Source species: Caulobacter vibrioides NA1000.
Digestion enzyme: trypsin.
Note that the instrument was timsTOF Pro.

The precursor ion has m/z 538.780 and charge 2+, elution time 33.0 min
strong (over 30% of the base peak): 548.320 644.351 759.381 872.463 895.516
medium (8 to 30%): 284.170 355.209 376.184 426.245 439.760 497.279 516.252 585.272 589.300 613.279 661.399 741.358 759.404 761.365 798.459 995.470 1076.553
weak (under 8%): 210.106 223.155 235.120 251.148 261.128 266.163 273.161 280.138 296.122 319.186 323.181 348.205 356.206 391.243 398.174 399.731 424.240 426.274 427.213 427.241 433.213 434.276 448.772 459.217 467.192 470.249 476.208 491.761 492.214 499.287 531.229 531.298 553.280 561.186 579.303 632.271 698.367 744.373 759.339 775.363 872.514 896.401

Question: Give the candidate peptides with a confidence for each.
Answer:
  GFIDFAAAHK	99%

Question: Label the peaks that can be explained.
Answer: 284.170 y2 | 355.209 y3 | 426.245 y4 | 497.279 y5 | 644.351 y6 | 759.381 y7 | 872.463 y8 | 433.213 b4 | 266.163 y2-H2O | 741.358 y7-H2O | 775.363 b8-H2O | 1076.553 precursor | 280.138 internal AAH | 376.184 internal FID

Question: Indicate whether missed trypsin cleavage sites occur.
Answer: No, none.

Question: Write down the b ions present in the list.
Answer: b4.

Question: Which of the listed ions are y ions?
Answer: y2, y3, y4, y5, y6, y7 and y8.